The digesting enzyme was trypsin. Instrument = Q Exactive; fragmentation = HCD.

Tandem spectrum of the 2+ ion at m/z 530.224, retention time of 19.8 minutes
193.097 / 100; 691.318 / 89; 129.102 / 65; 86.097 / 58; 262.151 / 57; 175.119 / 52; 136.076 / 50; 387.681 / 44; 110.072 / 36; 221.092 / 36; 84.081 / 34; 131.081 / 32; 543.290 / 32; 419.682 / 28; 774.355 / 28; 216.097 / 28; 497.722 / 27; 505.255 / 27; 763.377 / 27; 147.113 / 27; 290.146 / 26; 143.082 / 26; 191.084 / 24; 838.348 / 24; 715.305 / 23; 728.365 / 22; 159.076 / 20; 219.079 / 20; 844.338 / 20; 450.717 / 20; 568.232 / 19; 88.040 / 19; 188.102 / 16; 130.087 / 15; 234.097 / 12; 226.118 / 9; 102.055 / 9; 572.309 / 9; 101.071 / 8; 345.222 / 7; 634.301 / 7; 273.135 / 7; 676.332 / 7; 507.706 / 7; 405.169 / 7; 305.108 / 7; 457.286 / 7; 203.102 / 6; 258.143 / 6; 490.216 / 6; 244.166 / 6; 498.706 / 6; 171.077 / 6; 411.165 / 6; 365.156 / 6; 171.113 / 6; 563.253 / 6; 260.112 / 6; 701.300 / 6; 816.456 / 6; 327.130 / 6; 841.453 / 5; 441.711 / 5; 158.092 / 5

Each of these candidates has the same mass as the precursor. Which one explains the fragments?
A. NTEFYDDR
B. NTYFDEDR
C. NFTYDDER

The peptide is NTEFYDDR (A). The counts of b and y ions that match are 7 for A, 4 for B and 1 for C.

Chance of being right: 99%
Marked peaks:
y(1): 175.119
y(2): 290.146
y(3): 405.169
y(4): 568.232
y(5): 715.305
y(6): 844.338
b(2): 216.097
y(1)-NH3: 158.092
b(3)-H2O: 327.130
a(2): 188.102
D immonium: 88.040
E immonium: 102.055
Y immonium: 136.076